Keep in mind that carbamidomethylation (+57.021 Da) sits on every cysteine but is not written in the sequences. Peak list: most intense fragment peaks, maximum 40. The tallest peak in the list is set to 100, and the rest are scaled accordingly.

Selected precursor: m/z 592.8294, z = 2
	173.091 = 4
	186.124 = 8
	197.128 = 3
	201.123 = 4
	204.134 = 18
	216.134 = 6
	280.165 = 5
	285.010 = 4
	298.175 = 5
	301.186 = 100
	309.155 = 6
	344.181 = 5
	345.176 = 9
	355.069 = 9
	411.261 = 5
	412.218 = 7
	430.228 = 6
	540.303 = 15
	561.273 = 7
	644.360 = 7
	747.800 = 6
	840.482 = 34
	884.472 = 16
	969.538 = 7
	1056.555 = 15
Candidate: KSEPVTLEPGK
Est. probability: 99%
PTMs: none
Chemical formula: C52H89N13O18
Fragment matches: y3 = 301.186, y8 = 840.482, y2 = 204.134, b8 = 884.472, int(PVTLE) = 540.303, y10 = 1056.555, b3 = 345.176, y2-H2O = 186.124, y4-H2O = 412.218, y6 = 644.360, b2 = 216.134, y4 = 430.228, int(PVT-H2O) = 280.165, int(PVT) = 298.175, int(PVTL) = 411.261, int(TLE) = 344.181, int(VT) = 201.123, int(PV) = 197.128

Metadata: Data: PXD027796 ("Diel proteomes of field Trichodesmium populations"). Field populations of the nitrogen-fixing cyanobacterium Trichodesmium were sampled over a diel cycle in the subtropical Atlantic to follow day-night oscillations of the proteome. Colonies were collected in biological triplicate at several time points, and the study asks how photosynthesis and nitrogen fixation can occur together during the day. The digest was prepared with trypsin. Tandem mass spectra were obtained on Q Exactive HF.